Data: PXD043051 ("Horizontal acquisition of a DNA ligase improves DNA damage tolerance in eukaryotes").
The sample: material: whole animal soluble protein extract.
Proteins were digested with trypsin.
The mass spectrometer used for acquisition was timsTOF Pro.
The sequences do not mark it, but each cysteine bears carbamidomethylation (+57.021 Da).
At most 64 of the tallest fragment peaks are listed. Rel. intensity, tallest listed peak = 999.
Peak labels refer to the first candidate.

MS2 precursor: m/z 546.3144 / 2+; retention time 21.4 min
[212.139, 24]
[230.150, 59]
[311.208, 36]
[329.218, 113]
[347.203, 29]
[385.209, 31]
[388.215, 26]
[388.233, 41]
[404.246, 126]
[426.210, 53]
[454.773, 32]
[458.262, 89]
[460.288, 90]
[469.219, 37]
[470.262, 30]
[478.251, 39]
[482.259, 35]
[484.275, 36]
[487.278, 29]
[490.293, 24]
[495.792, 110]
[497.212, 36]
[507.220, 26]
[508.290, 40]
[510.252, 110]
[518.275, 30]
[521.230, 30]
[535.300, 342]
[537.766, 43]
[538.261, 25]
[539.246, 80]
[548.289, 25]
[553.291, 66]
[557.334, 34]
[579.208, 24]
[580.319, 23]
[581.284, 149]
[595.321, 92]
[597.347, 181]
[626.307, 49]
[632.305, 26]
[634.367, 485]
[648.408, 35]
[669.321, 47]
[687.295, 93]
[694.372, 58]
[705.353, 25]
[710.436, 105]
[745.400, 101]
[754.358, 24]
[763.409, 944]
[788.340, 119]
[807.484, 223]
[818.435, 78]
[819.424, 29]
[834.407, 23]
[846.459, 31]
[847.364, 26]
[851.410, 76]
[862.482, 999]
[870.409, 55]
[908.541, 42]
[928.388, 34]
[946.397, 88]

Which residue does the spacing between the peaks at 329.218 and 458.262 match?
Difference 129.044, in line with glutamate (E) (residue mass 129.043).

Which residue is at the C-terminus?
Residue: arginine (R).

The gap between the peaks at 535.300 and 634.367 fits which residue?
The step is 99.067; valine (V) has residue mass 99.068 and matches it.

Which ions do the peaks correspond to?
388.233 -> y3+ +VNR, 535.300 -> y4+ +F, 634.367 -> y5+ +V, 763.409 -> y6+ +E, 862.482 -> y7+ +V, 495.792 -> y8++ +K, 230.150 -> b2+ +TK, 329.218 -> b3+ +V, 458.262 -> b4+ +E, 557.334 -> b5+ +V, 518.275 -> y4-NH3+, 745.400 -> y6-H2O+, 487.278 -> y8-NH3++, 212.139 -> b2-H2O+, 311.208 -> b3-H2O+

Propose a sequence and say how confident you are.
TKVEVFVNR
Conf.: 0.99
Next best: none
Another precursor seems to contribute: HAGLMAISATGEGCHK (3+), giving 510.252 -> b5+, 581.284 -> b6+, 694.372 -> b7+, 788.340 -> y7+